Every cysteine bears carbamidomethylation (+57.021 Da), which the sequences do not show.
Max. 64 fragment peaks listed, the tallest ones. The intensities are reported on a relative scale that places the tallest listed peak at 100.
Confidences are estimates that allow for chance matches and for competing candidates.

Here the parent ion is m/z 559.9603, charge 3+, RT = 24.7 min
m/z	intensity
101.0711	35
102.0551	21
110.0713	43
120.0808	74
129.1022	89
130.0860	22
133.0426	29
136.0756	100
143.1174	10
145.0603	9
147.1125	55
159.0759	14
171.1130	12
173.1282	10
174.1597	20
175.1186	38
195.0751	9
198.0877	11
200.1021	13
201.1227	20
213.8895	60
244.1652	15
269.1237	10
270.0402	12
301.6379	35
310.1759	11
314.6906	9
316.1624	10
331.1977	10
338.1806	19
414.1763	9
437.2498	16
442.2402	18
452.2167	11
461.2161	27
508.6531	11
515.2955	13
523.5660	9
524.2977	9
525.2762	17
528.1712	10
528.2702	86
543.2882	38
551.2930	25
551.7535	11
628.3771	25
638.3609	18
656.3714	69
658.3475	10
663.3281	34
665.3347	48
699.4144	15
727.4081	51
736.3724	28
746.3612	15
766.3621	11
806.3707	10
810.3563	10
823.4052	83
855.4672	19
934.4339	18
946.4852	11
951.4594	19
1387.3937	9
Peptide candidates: {"GRVETLAQSANNVYR": "99%"}
Calculated mass: 1676.8594 Da; Share of listed intensity explained: 45%; Bonds covered: 11 of 14; Source protein: Fibrinogen beta chain (fgb.L, Q91589); Location: 132-146; Organism: Xenopus laevis; Neutral mass: 1676.859 Da; Order not shown by the fragments: G1-E4
Fragment matches:
101.0711  imm Q
102.0551  imm E
136.0756  imm Y
175.1186  y1
338.1806  y2
437.2498  y3
442.2402  b4
515.2955  a5
525.2762  b5-H2O
543.2882  b5
551.2930  y4
628.3771  a6
638.3609  b6-H2O
656.3714  b6
665.3347  y5
699.4144  a7
727.4081  b7
736.3724  y6
806.3707  y7-NH3
823.4052  y7
855.4672  b8
934.4339  y8-NH3
951.4594  y8

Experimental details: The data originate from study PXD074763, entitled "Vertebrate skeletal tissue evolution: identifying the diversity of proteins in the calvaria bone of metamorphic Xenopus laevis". The origin of the sample is Xenopus laevis. Sample details: material: calvaria bone (frontoparietal); time: stage NF60 (metamorphic tadpole). Protease: trypsin. Measured on Q Exactive HF-X (HCD).